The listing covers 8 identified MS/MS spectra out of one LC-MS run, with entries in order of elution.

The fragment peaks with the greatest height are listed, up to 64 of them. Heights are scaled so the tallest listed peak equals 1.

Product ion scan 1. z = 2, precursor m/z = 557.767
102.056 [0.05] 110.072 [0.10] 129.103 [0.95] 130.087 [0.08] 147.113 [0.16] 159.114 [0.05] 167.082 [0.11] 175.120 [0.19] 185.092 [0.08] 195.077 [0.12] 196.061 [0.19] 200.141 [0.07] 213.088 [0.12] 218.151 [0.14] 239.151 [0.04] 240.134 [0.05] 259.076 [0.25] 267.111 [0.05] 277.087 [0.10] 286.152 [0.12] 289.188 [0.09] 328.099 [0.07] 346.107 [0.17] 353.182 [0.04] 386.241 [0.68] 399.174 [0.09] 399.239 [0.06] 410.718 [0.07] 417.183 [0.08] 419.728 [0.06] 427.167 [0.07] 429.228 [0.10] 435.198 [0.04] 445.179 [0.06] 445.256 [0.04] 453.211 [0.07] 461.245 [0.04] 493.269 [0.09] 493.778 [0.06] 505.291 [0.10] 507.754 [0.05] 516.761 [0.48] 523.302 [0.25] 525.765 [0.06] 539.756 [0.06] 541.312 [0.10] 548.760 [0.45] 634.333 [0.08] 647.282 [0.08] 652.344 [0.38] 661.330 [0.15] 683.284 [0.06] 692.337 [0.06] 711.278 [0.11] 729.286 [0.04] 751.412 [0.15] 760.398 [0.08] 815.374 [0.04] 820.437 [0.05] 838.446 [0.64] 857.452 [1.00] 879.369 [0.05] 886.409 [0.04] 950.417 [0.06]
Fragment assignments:
y1-H2O	129.103
y4	386.241
y8	838.446
p-H2O²⁺	548.760
y6	652.344
b2-H2O	259.076
y5	523.302
b3-H2O	346.107
y1	147.113
y7	751.412
y2	218.151
b2-CH4SO	213.088
b6-H2O	711.278
b2	277.087
H immonium	110.072
y3	289.188
y6-H2O	634.333
y1-NH3	130.087
y8-H2O²⁺	410.718
internal-SVEH	453.211
y2-H2O	200.141
b9-H2O	950.417
y8²⁺	419.728
p-CH4SO²⁺	525.765
b4-H2O	445.179
y8-H2O	820.437
b8-H2O	879.369
a1	102.056
internal-EH	267.111
internal-PAA	240.134
b6	729.286
internal-EHPA	435.198
Plausible peptides:
1. EM(ox)SVEHPAAK (high, 99%)
Molecular formula: C46H75N13O17S | Theoretical neutral mass: 1113.5125 Da

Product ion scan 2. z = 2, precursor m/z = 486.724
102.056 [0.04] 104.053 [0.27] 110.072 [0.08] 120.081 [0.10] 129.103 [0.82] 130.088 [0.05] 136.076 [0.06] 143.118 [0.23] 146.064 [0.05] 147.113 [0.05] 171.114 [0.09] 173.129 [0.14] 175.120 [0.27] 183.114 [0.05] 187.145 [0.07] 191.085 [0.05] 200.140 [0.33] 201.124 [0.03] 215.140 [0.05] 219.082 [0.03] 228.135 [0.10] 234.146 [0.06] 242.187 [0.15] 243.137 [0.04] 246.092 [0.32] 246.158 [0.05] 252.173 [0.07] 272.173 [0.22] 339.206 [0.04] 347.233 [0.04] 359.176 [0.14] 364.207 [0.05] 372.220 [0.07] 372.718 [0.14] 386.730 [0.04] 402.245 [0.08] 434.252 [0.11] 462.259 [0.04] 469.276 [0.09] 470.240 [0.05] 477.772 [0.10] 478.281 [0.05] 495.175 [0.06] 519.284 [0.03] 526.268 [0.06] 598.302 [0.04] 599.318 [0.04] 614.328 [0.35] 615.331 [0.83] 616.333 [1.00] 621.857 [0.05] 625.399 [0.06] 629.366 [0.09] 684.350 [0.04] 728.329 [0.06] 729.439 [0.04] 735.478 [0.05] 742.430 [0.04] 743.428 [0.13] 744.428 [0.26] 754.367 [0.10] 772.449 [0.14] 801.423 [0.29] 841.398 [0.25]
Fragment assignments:
y1-H2O	129.103
M immonium	104.053
y7	841.398
y6	754.367
Y immonium	136.076
y2	234.146
a2	191.085
y1	147.113
y1-NH3	130.088
E immonium	102.056
y4	462.259
y3	347.233
b2	219.082
Plausible peptides:
1. MSEYDISK (fairly high, 90%)
Molecular formula: C41H65N9O16S | Theoretical neutral mass: 971.4270 Da

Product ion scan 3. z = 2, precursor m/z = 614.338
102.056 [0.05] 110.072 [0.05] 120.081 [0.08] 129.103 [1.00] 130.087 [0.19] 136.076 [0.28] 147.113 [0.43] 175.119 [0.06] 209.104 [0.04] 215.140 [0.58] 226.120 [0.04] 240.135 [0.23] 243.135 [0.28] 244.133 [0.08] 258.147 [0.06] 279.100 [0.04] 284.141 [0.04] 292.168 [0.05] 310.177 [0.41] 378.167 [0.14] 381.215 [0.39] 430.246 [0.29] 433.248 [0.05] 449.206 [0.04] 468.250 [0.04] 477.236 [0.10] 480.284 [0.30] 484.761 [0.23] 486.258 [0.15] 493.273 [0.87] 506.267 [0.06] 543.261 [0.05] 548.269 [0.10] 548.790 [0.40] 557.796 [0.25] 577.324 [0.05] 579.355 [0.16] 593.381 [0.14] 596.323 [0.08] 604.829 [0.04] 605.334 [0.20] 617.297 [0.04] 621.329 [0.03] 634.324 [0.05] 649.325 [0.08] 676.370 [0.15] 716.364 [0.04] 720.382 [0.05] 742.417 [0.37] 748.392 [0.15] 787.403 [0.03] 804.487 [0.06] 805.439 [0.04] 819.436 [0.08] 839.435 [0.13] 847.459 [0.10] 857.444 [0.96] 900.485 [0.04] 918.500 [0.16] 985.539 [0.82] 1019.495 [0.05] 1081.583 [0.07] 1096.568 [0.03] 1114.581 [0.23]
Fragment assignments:
y1-H2O	129.103
y7	857.444
y8²⁺	493.273
y8	985.539
a2	215.140
y1	147.113
y2	310.177
y9-H2O²⁺	548.790
y3	381.215
y6	742.417
y4	480.284
b2	243.135
Y immonium	136.076
y9²⁺	557.796
internal-EK-H2O	240.135
y9	1114.581
y8-NH3²⁺	484.761
p-H2O²⁺	605.334
y1-NH3	130.087
b8	918.500
y5	579.355
b6	748.392
b4	486.258
internal-DYV	378.167
y7-H2O	839.435
b7	847.459
internal-DYVV	477.236
b5	649.325
internal-EK	258.147
E immonium	102.056
internal-YVVA	433.248
y2-H2O	292.168
internal-DY	279.100
b4-H2O	468.250
b8-H2O	900.485
a5	621.329
y9-H2O	1096.568
Plausible peptides:
1. LEKDYVVAYK (high, 99%)
Molecular formula: C58H90N12O17 | Theoretical neutral mass: 1226.6547 Da

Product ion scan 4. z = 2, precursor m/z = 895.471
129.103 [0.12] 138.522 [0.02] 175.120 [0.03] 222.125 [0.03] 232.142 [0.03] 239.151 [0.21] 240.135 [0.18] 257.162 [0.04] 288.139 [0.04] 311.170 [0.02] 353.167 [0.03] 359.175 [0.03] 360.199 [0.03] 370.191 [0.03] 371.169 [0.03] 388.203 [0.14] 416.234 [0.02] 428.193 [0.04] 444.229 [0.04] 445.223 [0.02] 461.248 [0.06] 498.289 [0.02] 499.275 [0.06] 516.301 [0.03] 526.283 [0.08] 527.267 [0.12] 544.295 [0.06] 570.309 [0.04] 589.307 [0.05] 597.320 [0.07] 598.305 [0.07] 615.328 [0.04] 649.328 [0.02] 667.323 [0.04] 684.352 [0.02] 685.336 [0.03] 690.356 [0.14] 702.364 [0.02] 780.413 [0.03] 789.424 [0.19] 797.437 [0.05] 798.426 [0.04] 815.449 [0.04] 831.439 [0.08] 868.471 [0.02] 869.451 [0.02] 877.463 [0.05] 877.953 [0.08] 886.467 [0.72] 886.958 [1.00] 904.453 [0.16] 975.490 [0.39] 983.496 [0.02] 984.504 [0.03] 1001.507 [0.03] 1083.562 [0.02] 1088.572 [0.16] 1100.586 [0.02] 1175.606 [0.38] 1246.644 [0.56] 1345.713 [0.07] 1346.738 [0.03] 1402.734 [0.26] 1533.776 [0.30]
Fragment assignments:
p-NH3²⁺	886.958
y12	1246.644
y9	975.490
y11	1175.606
y15	1533.776
y14	1402.734
b2-H2O	239.151
y7	789.424
b2-NH3	240.135
y10	1088.572
y8	904.453
y6	690.356
b3	388.203
b5-NH3	527.267
y16²⁺	831.439
b5-H2O	526.283
b6-NH3	598.305
y13	1345.713
b6-H2O	597.320
b5	544.295
y4	461.248
y5	589.307
b8-H2O	797.437
b2	257.162
b8-NH3	798.426
b6	615.328
b8	815.449
internal-MGV	288.139
y2	232.142
b3-H2O	370.191
b10	1001.507
b10-H2O isotope	984.504
b7-NH3	685.336
y1	175.120
internal-MGVA	359.175
y3	360.199
a5	516.301
b4	445.223
b10-H2O	983.496
b11	1100.586
b7-H2O	684.352
b9-NH3	869.451
b11-NH3	1083.562
internal-KMGV	416.234
b9-H2O	868.471
b7	702.364
Plausible peptides:
1. QKMGVASIADVTQTQGR (high, 99%)
Molecular formula: C73H128N24O26S | Theoretical neutral mass: 1788.9152 Da

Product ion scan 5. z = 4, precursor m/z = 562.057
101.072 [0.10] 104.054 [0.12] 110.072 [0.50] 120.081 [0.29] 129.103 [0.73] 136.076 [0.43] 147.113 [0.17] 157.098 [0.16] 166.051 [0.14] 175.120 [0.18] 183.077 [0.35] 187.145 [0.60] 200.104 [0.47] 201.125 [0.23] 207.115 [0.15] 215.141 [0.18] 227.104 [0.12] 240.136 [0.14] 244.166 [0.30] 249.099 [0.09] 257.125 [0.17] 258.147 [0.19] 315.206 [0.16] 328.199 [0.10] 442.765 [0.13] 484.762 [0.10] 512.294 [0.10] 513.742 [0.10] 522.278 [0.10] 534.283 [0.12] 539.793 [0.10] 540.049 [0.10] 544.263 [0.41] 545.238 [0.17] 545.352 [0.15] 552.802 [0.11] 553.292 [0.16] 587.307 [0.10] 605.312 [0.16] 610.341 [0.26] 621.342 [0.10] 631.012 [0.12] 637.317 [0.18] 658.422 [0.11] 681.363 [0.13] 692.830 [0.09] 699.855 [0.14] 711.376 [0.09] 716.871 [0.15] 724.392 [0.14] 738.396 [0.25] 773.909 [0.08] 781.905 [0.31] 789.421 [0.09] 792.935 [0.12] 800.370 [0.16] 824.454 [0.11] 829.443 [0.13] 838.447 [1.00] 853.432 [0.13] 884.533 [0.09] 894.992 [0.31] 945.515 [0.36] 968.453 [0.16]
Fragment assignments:
y16²⁺	838.447
y1-H2O	129.103
internal-TI-CO	187.145
H immonium	110.072
b2	200.104
y18²⁺	945.515
b2-NH3	183.077
y15²⁺	781.905
y17²⁺	894.992
y2	244.166
y6	610.341
y8	738.396
internal-VT	201.125
internal-GVT	258.147
internal-TI	215.141
y1	147.113
b3	257.125
y3	315.206
y10	968.453
internal-GV	157.098
internal-GVT-H2O	240.136
y14²⁺	724.392
y7	681.363
y16-H2O²⁺	829.443
y9	853.432
Q immonium	101.072
b15-H2O²⁺	773.909
Plausible peptides:
1. AQGVTIIDRPLIDDGASAHAPK (high, 99%)
Molecular formula: C97H161N29O32 | Theoretical neutral mass: 2244.1862 Da

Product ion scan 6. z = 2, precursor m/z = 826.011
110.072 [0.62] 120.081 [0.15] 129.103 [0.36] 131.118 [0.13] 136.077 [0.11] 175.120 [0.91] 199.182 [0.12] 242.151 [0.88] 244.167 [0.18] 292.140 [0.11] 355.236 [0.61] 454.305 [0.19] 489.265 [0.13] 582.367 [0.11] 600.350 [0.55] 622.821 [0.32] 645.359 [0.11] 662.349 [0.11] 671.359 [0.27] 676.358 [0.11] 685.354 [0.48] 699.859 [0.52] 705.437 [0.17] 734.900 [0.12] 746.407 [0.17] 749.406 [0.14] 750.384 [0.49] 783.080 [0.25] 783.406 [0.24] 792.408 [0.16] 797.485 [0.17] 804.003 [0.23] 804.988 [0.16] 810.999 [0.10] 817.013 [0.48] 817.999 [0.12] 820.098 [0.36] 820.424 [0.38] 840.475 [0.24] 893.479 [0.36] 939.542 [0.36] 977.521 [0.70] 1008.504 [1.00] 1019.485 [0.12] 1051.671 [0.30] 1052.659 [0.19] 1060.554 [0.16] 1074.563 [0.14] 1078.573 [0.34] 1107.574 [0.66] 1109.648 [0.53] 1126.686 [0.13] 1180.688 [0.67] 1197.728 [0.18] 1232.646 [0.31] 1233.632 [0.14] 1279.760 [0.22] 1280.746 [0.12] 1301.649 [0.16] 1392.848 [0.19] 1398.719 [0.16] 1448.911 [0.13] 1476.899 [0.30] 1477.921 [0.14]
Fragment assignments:
y1	175.120
b2	242.151
y12-NH3	1180.688
b3	355.236
y6	600.350
y11-NH3	1109.648
y9-NH3	939.542
b10	1051.671
b15	1476.899
y8-NH3	840.475
y13-NH3	1279.760
y14-NH3	1392.848
b4	454.305
y14²⁺	705.437
a15	1448.911
y11	1126.686
b6	582.367
Plausible peptides:
1. LQLVAGIVTRPGASLR (fairly high, 90%)
Molecular formula: C73H131N23O20 | Theoretical neutral mass: 1649.9941 Da
Likely interfering peptide: EHRVNIIDTPGHVDFTIEVER/3 at m/z 826.10, with y5 645.359, y6 746.407, b6 749.406, y7 893.479, b8 977.521, y8 1008.504, b9 1078.573, y9 1107.574, b11 1232.646, y11 1301.649, y12 1398.719

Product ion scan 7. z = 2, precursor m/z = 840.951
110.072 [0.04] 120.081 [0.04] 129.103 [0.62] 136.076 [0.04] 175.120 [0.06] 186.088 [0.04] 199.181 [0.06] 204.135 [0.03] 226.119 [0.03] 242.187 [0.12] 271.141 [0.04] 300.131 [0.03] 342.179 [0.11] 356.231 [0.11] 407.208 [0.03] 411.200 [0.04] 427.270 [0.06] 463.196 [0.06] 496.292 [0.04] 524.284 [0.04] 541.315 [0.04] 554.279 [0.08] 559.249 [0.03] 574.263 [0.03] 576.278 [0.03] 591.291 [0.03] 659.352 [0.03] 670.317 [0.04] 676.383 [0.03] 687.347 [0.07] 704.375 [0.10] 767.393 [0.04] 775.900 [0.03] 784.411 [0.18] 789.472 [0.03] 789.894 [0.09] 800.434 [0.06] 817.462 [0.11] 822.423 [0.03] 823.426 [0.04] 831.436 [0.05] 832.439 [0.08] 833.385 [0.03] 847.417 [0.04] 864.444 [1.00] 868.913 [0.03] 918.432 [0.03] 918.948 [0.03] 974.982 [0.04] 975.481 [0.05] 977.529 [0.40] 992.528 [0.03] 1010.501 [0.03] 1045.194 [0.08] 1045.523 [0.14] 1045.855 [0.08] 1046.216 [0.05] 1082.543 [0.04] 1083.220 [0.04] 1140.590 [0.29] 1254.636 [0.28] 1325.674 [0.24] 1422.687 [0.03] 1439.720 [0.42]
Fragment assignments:
y7	864.444
y12	1439.720
y8	977.529
y9	1140.590
y10	1254.636
y11	1325.674
y13²⁺	784.411
b2	242.187
b3	356.231
b7	817.462
b6	704.375
p-NH3²⁺	832.439
y4	554.279
b6-NH3	687.347
y1	175.120
internal-NANY	463.196
b4	427.270
b7-NH3	800.434
Y immonium	136.076
internal-NA	186.088
y7-NH3	847.417
y6	767.393
b5-NH3	524.284
F immonium	120.081
b5	541.315
y3	407.208
y13-NH3²⁺	775.900
y12-NH3	1422.687
a6	676.383
internal-NAN	300.131
Plausible peptides:
1. IKNANYLPNVFMTR (high, 99%)
Molecular formula: C76H121N21O20S | Theoretical neutral mass: 1679.8817 Da

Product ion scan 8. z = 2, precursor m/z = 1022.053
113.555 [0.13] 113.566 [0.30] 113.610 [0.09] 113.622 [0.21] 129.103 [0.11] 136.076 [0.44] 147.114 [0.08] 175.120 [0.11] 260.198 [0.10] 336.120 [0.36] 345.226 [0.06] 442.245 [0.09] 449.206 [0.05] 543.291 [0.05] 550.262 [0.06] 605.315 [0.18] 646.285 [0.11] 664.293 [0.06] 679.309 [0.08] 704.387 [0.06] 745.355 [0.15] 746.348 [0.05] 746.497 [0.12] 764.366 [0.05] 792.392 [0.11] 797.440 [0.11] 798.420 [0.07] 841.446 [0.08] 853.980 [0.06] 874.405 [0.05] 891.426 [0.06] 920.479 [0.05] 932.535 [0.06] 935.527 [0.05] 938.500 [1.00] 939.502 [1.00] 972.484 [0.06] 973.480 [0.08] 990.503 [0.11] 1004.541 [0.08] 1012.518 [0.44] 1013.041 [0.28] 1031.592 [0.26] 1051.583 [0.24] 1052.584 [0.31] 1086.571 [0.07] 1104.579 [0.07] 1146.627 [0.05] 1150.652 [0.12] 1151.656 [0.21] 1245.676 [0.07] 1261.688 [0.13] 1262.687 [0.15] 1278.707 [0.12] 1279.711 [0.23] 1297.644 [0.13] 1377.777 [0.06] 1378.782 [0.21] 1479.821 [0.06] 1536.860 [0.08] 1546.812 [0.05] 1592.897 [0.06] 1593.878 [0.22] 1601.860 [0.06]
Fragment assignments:
b10	1012.518
Y immonium	136.076
p-H2O²⁺	1013.041
y9	1031.592
b13	1297.644
y1	175.120
b4	442.245
b8	798.420
y11	1245.676
y8	932.535
y15	1601.860
y10	1146.627
Plausible peptides:
1. IGRDGGIEVDVGEPIVVYR (fairly high, 90%)
Molecular formula: C90H147N25O29 | Theoretical neutral mass: 2042.0797 Da
Likely interfering peptide: GDYLGGTVQVIPHVTDEIK/2 at m/z 1021.04, with y1 147.114, y2 260.198, b3 336.120, b4 449.206, y5 605.315, y6 704.387, y7 841.446, b9 891.426, y8 938.500, y9 1051.583, y10 1150.652, y11 1278.707, y12 1377.777

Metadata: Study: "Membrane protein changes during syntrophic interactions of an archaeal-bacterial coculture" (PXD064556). The study covers Nitratidesulfovibrio vulgaris str. Hildenborough and Methanococcus maripaludis S2. Conditions of this sample: material: whole cells; medium: CCMA medium, anaerobic, 37 °C; time: stationary phase. Protein cleavage by trypsin. Fragmentation was carried out by HCD, with Orbitrap Exploris 480 as the instrument.